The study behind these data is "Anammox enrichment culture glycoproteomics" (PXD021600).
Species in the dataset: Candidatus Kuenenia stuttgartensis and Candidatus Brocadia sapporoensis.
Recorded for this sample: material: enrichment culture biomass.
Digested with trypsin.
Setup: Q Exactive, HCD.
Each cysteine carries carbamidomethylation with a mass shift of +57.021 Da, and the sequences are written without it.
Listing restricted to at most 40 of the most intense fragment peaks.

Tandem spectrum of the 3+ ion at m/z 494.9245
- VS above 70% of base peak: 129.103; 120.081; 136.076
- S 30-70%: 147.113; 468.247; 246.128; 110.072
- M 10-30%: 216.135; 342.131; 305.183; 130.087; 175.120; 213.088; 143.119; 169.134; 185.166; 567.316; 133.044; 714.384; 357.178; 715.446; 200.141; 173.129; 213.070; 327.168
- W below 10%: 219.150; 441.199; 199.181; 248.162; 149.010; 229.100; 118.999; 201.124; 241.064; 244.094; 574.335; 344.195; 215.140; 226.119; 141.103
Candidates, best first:
1) AKPDEVEFVYGTK, probability 0.99
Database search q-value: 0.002
Precursor neutral mass: 1481.752 Da
Order not fixed by the main ion series: A1-K2, P3-E7
Labelled peaks:
129.103 y1-H2O
120.081 Imm-F
136.076 Imm-Y
147.113 y1
468.247 y4
342.131 int PDE
305.183 y3
130.087 y1-NH3
567.316 y5
714.384 y6
200.141 b2
441.199 int PDEV
248.162 y2